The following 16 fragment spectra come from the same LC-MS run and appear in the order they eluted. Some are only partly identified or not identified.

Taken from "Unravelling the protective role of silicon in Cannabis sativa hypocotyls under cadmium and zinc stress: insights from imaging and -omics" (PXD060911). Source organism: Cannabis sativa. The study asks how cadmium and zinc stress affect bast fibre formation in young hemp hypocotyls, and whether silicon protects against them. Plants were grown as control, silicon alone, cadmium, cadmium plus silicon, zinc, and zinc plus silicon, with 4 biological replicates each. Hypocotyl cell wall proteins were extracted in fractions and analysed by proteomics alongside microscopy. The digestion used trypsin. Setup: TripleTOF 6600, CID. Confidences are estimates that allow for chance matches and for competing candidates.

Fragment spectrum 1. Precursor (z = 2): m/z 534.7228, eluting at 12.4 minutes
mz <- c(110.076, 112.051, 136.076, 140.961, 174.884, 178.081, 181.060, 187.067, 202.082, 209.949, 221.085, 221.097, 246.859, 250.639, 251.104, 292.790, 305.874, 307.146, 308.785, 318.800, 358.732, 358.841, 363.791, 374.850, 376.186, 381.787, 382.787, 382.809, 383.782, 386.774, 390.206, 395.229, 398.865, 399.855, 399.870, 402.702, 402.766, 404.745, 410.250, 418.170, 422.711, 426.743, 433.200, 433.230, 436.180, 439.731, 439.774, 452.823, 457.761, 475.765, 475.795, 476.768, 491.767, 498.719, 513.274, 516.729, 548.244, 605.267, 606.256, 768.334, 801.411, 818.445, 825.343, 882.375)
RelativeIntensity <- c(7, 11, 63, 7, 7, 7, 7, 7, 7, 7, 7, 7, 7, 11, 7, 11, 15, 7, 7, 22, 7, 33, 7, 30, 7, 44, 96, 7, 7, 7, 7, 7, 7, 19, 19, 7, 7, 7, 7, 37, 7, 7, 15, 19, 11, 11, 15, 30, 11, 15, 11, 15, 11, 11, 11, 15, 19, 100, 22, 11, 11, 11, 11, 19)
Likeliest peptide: EGGGYGDGGGSR, probability 95%
Modified residues: none; Elemental formula: C41H61N15O19; Matched intensity: 26%; Residues whose order the peaks leave open: E1-G2, G9-R12
Interpreted peaks: 605.27 y7 | 136.08 Imm-Y | 433.23 y5 | 548.24 y6 | 882.38 y10 | 768.33 y8 | 825.34 y9 | 187.07 b2 | 202.08 int(GGS) | 376.19 y4

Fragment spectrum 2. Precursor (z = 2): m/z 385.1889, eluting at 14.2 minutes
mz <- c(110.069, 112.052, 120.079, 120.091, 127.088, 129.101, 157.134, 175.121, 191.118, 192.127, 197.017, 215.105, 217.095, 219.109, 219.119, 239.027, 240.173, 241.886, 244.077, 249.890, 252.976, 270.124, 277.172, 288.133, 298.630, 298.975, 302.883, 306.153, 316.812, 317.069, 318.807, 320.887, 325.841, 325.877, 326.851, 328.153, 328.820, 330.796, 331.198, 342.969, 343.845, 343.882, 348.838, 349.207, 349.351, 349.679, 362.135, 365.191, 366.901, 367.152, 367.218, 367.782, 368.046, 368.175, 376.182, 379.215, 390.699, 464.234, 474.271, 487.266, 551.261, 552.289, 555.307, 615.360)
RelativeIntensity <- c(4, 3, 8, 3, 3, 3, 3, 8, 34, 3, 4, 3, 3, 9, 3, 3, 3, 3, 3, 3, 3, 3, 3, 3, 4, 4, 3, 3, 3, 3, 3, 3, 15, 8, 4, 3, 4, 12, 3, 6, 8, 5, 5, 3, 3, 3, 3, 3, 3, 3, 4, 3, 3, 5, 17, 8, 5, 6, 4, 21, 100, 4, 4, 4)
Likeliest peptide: AFSAM[Oxidation]AR, probability 50%
Interpreted peaks: 551.26 y5 | 191.12 a2 | 487.27 y5-CH4SO | 376.18 parent-H2O^2 | 219.11 b2 | 120.08 Imm-F | 175.12 y1 | 464.23 y4 | 288.13 b3-H2O | 306.15 b3 | 349.68 y6^2

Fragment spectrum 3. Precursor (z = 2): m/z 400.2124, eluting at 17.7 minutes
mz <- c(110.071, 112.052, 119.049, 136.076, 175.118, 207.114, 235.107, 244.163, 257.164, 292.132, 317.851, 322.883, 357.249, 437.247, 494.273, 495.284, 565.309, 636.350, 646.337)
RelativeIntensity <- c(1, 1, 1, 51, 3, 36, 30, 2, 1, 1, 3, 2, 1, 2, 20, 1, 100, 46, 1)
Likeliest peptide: YAAGYVR, probability 99%
Modified residues: none; Elemental formula: C37H54N10O10; Matched intensity: 96%; Residues whose order the peaks leave open: Y5-V6
Interpreted peaks: 565.31 y5 | 136.08 Imm-Y | 636.35 y6 | 207.11 a2 | 235.11 b2 | 494.27 y4 | 175.12 y1 | 437.25 y3 | 257.16 y2-NH3 | 292.13 int(AGY) | 495.28 y4+i

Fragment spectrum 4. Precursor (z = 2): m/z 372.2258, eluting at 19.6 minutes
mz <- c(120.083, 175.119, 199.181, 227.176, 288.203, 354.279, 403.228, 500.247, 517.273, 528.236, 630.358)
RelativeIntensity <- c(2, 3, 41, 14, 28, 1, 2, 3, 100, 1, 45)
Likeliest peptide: ILGGDLR, probability 90%
Modified residues: none; Elemental formula: C32H58N10O10; Matched intensity: 98%; Residues whose order the peaks leave open: none
Interpreted peaks: 517.27 y5 | 630.36 y6 | 199.18 a2 | 288.20 y2 | 227.18 b2 | 500.25 y5-NH3 | 175.12 y1 | 403.23 y3

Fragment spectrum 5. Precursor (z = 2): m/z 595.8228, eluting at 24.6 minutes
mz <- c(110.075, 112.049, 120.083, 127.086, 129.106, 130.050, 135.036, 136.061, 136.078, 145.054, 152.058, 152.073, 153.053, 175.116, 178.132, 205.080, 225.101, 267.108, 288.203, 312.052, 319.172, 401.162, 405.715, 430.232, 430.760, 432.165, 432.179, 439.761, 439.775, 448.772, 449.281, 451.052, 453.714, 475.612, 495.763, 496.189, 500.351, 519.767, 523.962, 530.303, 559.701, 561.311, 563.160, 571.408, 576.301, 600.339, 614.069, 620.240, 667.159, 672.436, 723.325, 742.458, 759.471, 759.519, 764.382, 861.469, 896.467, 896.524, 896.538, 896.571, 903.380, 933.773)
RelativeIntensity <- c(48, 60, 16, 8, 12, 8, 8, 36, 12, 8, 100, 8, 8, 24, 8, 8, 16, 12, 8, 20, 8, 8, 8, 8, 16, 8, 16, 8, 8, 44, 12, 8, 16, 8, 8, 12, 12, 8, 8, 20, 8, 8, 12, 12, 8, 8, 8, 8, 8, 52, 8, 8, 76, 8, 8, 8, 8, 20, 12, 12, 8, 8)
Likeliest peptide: MYHSTAVLLR, probability 99%
Modified residues: none; Elemental formula: C53H87N15O14S; Matched intensity: 34%; Residues whose order the peaks leave open: V7-L8
Interpreted peaks: 759.47 y7 | 672.44 y6 | 448.77 y8^2 | 175.12 y1 | 530.30 y9^2 | 896.52 y8 | 136.08 Imm-Y | 267.11 a2 | 449.28 y8^2+i | 500.35 y4 | 571.41 y5 | 288.20 y2 | 432.17 b3 | 439.76 y8-H2O^2 | 620.24 b5 | 742.46 y7-NH3

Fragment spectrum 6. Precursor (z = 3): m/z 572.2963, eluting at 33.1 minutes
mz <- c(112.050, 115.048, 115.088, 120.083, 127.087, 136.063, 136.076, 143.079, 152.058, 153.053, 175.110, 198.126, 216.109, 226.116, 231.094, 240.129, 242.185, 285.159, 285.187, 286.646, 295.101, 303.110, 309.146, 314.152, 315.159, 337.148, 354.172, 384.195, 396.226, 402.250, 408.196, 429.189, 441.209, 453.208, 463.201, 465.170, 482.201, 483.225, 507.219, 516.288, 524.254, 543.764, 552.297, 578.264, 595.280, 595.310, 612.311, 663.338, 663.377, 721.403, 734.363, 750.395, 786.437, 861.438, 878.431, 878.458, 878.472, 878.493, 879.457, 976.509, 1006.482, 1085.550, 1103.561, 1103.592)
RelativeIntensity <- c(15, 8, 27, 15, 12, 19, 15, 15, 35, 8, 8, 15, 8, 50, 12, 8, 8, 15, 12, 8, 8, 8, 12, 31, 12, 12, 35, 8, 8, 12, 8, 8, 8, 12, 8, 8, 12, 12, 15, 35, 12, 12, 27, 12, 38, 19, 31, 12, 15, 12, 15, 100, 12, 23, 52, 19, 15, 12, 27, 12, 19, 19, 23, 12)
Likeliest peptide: AAANNGIPQQSFNLNR, probability 99%
Modified residues: none; Elemental formula: C72H115N25O24; Matched intensity: 42%; Residues whose order the peaks leave open: A3-I7, L14-R16
Interpreted peaks: 750.40 y6 | 595.28 b7-NH3 | 516.29 y4 | 612.31 b7 | 115.09 a2 | 552.30 y9^2 | 861.44 y7-NH3 | 1103.56 y9 | 878.46 y7 | 1006.48 y8 | 1085.55 y9-H2O | 120.08 Imm-F | 143.08 b2 | 285.16 int(NGI) | 663.38 y5 | 402.25 y3 | 482.20 b6-NH3 | 543.76 y9-NH3^2 | 396.23 int(GIPQ) | 441.21 int(PQQS)

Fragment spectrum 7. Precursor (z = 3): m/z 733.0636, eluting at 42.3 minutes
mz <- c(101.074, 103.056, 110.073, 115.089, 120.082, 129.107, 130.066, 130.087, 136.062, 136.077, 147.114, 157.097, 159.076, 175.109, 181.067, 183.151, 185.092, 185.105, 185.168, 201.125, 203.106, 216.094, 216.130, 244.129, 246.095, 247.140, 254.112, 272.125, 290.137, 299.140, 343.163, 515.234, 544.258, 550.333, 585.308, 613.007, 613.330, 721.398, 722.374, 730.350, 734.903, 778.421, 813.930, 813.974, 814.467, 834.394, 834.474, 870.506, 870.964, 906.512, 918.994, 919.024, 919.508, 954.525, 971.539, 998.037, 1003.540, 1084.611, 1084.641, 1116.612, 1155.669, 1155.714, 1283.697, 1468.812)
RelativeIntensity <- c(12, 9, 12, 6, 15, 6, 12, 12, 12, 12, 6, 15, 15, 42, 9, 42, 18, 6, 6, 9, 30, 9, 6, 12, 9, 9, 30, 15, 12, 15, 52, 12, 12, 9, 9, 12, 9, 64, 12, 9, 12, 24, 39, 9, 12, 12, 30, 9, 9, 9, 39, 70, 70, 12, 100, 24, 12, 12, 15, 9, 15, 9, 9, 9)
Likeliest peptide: TTSAPIASGQQALHIGNYIVR, probability 99%
Modified residues: none; Elemental formula: C96H157N29O30; Matched intensity: 60%; Residues whose order the peaks leave open: G9-Q10, G16-N17, Y18-R21
Interpreted peaks: 971.54 y8 | 919.51 y17^2+i | 721.40 y6 | 343.16 b4-H2O | 175.11 a2 | 813.93 y15^2 | 918.99 y17^2 | 203.11 b2 | 834.47 y7 | 778.42 y14^2 | 998.04 y19^2 | 185.09 b2-H2O | 159.08 int(SA) | 272.13 b3-H2O | 1084.64 y9 | 1155.67 y10 | 101.07 Imm-Q | 110.07 Imm-H | 136.08 Imm-Y | 290.14 b3 | 734.90 y13^2 | 954.53 y18^2 | 1003.54 b20-NH3^2 | 216.09 int(ASG) | 550.33 y4 | 870.51 y16^2 | 1283.70 y11 | 1468.81 y13

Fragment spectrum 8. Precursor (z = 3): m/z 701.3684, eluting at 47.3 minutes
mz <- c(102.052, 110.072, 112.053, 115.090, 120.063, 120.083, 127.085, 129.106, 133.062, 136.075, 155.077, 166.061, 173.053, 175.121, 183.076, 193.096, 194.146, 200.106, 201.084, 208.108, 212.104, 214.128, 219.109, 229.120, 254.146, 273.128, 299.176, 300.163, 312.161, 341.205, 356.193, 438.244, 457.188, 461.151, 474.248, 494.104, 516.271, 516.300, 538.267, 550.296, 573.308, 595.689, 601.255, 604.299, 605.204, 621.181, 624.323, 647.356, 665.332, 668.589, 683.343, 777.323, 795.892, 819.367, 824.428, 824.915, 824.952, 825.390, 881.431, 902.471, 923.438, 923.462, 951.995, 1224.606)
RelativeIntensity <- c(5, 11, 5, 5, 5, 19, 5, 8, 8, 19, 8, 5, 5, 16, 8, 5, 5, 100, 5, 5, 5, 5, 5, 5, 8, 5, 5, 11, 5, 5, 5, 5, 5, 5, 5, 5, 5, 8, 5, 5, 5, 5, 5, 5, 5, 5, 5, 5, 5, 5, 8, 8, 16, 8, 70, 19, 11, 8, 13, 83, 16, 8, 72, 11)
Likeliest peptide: AQVGVGPIRWDNTVAEYAR, probability 99%
Modified residues: none; Elemental formula: C93H144N28O28; Matched intensity: 57%; Residues whose order the peaks leave open: A1-Q2, P7-R9, W10-D11, T13-A15, E16-A18
Interpreted peaks: 200.11 b2 | 902.47 y16^2 | 952.00 y17^2 | 824.43 y14^2 | 136.08 Imm-Y | 175.12 y1 | 795.89 y13^2 | 300.16 int(VAE) | 1224.61 y10 | 183.08 b2-NH3 | 923.46 y8 | 299.18 b3 | 356.19 b4 | 438.24 b5-NH3 | 538.27 y4 | 604.30 y10-NH3^2 | 647.36 b12^2

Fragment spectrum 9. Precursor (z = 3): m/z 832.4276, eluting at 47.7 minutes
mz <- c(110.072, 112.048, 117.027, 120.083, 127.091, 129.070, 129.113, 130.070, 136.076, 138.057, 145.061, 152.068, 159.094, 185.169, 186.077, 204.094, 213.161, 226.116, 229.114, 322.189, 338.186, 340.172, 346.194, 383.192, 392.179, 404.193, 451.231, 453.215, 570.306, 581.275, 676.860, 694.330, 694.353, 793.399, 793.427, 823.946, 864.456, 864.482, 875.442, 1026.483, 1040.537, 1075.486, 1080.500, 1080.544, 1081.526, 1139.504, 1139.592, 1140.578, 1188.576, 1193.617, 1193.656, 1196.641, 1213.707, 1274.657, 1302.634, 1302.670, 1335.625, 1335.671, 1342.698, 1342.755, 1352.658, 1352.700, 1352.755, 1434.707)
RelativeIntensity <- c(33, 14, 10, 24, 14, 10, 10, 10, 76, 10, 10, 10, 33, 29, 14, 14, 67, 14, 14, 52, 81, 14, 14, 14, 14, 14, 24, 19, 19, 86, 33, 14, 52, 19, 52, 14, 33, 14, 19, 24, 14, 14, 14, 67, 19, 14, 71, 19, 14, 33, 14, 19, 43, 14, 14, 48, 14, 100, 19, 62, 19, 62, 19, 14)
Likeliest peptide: VGSVGDRPSGGGLYLDTAVLGADYR, probability 90%
Modified residues: none; Elemental formula: C108H171N31O37; Matched intensity: 39%; Residues whose order the peaks leave open: V1-G12, D16-T17, G21-A22, Y24-R25
Interpreted peaks: 581.28 y5 | 338.19 y2 | 136.08 Imm-Y | 1139.59 b13 | 1080.54 y10 | 694.35 y6 | 793.43 y7 | 864.46 y8 | 1193.62 y11 | 1026.48 b12 | 453.22 y3 | 570.31 b13^2 | 1140.58 b13+i | 226.12 b3-H2O | 392.18 int(YLD) | 1274.66 a14 | 1302.63 b14 | 129.11 Imm-R

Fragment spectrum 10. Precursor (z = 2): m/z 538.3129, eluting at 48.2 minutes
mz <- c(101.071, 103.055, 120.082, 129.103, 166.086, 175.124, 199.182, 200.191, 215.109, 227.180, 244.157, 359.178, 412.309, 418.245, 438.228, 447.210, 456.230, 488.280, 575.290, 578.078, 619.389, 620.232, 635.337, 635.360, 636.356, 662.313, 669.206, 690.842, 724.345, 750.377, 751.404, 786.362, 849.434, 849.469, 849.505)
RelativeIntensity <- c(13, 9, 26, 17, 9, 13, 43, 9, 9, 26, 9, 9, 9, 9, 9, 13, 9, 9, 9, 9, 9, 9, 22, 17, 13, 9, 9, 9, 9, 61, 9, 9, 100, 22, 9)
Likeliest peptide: LIVDFIAER, probability 90%
Modified residues: none; Elemental formula: C50H82N12O14; Matched intensity: 53%; Residues whose order the peaks leave open: I6-E8
Interpreted peaks: 849.43 y7 | 750.38 y6 | 199.18 a2 | 120.08 Imm-F | 227.18 b2 | 635.36 y5 | 175.12 y1 | 636.36 y5+i | 488.28 y4

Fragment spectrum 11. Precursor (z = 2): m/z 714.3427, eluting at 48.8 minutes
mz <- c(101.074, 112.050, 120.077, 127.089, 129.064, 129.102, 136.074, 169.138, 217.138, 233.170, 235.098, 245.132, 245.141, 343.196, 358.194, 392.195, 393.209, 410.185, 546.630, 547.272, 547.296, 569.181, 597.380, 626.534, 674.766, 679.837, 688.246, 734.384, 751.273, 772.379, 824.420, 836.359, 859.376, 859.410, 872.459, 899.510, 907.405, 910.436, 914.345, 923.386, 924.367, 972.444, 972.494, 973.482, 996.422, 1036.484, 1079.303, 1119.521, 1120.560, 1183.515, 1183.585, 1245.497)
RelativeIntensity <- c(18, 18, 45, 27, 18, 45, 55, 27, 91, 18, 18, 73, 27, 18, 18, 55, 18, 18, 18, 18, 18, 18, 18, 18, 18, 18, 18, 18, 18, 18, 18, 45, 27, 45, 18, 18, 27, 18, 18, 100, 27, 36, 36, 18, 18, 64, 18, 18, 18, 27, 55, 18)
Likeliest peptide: IMFLSTYYSM[Oxidation]R, probability 90%
Modified residues: oxidation on M10; Elemental formula: C65H98N14O18S2; Matched intensity: 35%; Residues whose order the peaks leave open: I1-M2, T6-R11
Interpreted peaks: 923.39 y7 | 217.14 a2 | 245.13 b2 | 1036.48 y8 | 136.07 Imm-Y | 392.20 b3 | 836.36 y6 | 1183.52 y9 | 410.19 y6-NH3^2

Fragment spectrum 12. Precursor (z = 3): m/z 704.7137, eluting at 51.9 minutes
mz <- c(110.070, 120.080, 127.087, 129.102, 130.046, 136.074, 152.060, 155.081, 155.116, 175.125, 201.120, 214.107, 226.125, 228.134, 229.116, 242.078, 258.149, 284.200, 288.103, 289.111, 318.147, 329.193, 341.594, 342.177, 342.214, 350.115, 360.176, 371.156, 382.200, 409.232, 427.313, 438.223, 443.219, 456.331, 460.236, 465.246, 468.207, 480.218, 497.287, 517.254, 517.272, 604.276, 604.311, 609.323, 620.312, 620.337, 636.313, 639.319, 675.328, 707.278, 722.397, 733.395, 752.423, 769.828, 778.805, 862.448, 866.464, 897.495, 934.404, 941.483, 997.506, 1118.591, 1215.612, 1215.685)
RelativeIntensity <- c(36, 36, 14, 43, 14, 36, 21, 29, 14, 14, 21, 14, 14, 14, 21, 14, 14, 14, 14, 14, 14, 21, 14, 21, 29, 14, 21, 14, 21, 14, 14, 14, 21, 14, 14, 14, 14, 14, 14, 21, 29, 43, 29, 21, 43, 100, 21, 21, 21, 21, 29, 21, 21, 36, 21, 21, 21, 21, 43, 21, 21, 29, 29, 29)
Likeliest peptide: VTGANVQNIPGLNTLGVSMAR, probability 90%
Modified residues: none; Elemental formula: C89H154N28O29S; Matched intensity: 17%; Residues whose order the peaks leave open: V1-T2, V6-I9, G11-T14, G16-A20
Interpreted peaks: 620.31 y6 | 1118.59 y11 | 1215.69 y12 | 201.12 b2 | 329.19 b4 | 360.18 y3-NH3 | 443.22 b5 | 733.40 y7 | 897.50 b9 | 175.13 y1 | 258.15 b3

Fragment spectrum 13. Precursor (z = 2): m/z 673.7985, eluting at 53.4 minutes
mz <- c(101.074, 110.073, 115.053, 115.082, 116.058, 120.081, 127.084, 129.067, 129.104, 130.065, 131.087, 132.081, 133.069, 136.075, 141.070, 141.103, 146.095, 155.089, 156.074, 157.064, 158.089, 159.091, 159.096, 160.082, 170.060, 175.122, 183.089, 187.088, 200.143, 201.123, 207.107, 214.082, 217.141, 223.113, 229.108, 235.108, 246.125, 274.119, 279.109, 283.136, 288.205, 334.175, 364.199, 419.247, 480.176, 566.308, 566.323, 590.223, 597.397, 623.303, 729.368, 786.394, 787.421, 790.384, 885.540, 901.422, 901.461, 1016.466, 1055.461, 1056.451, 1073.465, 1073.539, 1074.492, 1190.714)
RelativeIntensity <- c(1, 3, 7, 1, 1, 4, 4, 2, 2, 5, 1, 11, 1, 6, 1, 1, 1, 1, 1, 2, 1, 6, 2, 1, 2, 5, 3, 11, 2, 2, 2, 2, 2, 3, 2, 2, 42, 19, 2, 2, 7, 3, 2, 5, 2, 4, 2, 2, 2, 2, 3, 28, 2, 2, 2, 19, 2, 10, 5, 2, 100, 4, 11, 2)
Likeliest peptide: SWGDDGYFMIR, probability 99%
Modified residues: none; Elemental formula: C61H83N15O18S; Matched intensity: 69%; Residues whose order the peaks leave open: S1-W2
Interpreted peaks: 1073.47 y9 | 246.13 a2 | 786.39 y6 | 901.42 y7 | 274.12 b2 | 1016.47 y8 | 288.21 y2 | 159.09 Imm-W | 136.08 Imm-Y | 419.25 y3 | 175.12 y1 | 1055.46 y9-H2O | 120.08 Imm-F | 566.31 y4 | 729.37 y5 | 1056.45 y9-NH3 | 158.09 y1-NH3

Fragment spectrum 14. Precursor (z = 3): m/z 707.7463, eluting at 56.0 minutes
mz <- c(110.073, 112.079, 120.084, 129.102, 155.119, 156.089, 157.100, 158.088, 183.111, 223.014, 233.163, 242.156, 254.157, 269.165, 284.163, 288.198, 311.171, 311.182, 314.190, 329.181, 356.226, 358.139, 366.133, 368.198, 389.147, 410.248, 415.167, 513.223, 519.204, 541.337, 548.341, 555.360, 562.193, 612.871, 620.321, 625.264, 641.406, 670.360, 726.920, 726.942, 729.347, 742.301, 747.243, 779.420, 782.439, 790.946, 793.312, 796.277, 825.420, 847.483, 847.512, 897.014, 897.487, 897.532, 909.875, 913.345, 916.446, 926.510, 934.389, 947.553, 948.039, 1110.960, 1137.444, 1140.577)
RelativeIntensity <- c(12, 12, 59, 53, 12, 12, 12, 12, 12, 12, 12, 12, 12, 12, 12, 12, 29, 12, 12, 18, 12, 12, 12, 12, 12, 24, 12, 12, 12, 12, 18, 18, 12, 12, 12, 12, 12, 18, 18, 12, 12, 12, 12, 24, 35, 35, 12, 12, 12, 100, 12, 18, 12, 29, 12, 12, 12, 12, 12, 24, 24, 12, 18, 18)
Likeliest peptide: AGVTVIQIDEAALREGLPLR, probability 99%
Modified residues: none; Elemental formula: C93H161N27O29; Matched intensity: 39%; Residues whose order the peaks leave open: A1-V3, A11-E15, G16-P18, L19-R20
Interpreted peaks: 847.48 y15^2 | 782.44 y14-NH3^2 | 790.95 y14^2 | 311.17 b4-H2O | 410.25 b5-H2O | 947.55 y17^2 | 948.04 y17^2+i | 329.18 b4 | 548.34 y10^2 | 555.36 y5 | 670.36 y12^2 | 726.92 y13^2 | 897.01 y16^2 | 158.09 y1-NH3 | 288.20 y2 | 541.34 b6 | 612.87 y11^2 | 897.49 b9

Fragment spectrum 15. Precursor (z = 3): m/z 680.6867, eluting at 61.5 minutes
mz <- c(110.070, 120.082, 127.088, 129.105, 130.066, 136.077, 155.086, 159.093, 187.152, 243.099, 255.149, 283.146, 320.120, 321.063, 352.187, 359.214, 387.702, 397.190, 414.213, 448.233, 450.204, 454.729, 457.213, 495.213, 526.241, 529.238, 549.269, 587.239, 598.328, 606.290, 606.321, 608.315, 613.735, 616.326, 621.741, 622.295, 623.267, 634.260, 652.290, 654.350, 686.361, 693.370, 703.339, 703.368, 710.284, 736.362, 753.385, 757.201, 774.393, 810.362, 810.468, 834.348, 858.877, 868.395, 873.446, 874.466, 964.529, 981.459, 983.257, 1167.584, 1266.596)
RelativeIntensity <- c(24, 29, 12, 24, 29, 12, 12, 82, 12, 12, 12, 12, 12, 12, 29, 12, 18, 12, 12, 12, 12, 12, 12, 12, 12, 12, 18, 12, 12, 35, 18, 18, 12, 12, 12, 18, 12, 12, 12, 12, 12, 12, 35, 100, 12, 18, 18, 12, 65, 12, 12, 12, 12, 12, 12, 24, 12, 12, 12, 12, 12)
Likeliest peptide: LDPGQGWNLWVAPGTAMAR, probability 90%
Modified residues: none; Elemental formula: C92H138N26O25S; Matched intensity: 43%; Residues whose order the peaks leave open: L1-N8, A16-R19
Interpreted peaks: 703.37 y7 | 159.09 Imm-W | 774.39 y8 | 606.29 y6 | 352.19 y7^2 | 387.70 y8^2 | 549.27 y5 | 736.36 b7-H2O | 414.21 int(WNL) | 448.23 y4 | 526.24 int(PGQGW) | 529.24 int(PGTAMA) | 868.40 b8 | 873.45 y9 | 981.46 b9 | 1167.58 b10 | 1266.60 b11

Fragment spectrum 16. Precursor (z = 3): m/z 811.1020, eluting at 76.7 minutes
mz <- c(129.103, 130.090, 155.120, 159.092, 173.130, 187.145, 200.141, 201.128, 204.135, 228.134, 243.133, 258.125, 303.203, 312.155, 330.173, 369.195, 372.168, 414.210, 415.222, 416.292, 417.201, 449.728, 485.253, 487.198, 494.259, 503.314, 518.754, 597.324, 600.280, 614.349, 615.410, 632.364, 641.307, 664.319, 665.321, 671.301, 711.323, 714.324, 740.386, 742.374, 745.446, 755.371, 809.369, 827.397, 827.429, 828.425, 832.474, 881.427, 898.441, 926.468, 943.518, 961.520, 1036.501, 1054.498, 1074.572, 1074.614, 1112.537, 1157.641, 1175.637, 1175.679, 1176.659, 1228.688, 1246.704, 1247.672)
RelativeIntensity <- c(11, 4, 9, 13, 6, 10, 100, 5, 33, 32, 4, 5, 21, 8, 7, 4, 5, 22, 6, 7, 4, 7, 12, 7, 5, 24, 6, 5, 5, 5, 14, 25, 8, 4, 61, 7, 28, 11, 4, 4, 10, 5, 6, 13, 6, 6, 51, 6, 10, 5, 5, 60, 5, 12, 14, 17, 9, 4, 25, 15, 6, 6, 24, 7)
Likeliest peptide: NIWANDLASSLATLESLESIVGK, probability 99%
Modified residues: none; Elemental formula: C107H175N27O37; Matched intensity: 69%; Residues whose order the peaks leave open: N1-I2, N5-D6, S9-L11, G22-K23
Interpreted peaks: 200.14 a2 | 961.52 y9 | 832.47 y8 | 204.14 y2 | 228.13 b2 | 1175.64 y11 | 632.36 y6 | 503.31 y5 | 1246.70 y12 | 414.21 b3 | 303.20 y3 | 1074.61 y10 | 827.40 b7 | 159.09 Imm-W | 485.25 b4 | 1054.50 b10-H2O | 129.10 y1-H2O | 714.32 b6 | 745.45 y7 | 898.44 b8 | 416.29 y4 | 487.20 int(WAND) | 881.43 b8-NH3 | 1176.66 y11+i | 173.13 int(SL-CO) | 415.22 int(ATLE) | 1228.69 y12-H2O | 201.13 int(SL) | 372.17 int(WAN) | 258.13 int(WA) | 614.35 y6-H2O | 943.52 y9-H2O | 130.09 y1-NH3 | 417.20 int(SLES) | 1157.64 y11-H2O | 243.13 int(LE)